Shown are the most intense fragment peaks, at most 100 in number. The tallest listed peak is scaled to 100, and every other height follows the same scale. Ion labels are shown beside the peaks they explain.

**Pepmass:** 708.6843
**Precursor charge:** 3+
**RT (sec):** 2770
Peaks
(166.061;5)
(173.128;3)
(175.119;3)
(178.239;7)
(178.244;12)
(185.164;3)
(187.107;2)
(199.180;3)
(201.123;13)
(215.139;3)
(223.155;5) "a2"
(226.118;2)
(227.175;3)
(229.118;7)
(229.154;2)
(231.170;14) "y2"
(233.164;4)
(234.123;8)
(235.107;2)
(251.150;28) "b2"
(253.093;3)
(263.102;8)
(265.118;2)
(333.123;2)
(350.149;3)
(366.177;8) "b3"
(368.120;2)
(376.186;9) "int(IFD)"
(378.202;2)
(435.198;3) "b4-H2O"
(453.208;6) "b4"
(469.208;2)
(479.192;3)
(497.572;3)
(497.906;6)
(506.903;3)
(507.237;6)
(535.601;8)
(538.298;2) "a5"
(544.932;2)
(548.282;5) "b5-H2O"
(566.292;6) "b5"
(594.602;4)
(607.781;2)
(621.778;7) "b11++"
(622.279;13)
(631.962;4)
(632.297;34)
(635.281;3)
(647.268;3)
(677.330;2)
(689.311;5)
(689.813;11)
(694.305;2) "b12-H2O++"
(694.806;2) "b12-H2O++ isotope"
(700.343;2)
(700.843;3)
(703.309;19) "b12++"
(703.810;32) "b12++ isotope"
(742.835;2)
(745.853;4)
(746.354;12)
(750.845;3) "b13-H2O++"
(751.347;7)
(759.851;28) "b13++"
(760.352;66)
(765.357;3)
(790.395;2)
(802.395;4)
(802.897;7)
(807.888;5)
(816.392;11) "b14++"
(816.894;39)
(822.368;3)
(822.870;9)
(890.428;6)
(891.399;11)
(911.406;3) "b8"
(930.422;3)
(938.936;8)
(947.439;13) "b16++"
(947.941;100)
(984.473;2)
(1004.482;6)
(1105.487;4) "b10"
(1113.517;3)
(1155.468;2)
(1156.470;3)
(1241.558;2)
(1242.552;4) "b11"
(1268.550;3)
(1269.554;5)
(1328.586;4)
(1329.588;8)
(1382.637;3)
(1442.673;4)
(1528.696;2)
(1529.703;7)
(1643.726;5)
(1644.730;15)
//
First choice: LHDSISEEGHHYLIFDLV (prob. 0.99)
PTMs: none
Monoisotopic mass: 2123.0324 Da
Intensity explained: 27%
Backbone bonds with an ion: 11 of 17
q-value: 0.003
Protein: Calcium/calmodulin-dependent protein kinase type II subunit alpha (CAMK2A, Q9UQM7)
Protein positions: 75-92
Residues the ladder does not order: L1-H2, S6-E8, G9-H10, F15-D16, L17-V18

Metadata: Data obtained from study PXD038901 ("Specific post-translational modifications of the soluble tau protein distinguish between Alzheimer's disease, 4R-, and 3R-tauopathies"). Sample organism: Homo sapiens. Sample conditions: material: post mortem brain cortex. Protease: trypsin. Fragmentation by HCD; spectra measured on Orbitrap Fusion Lumos.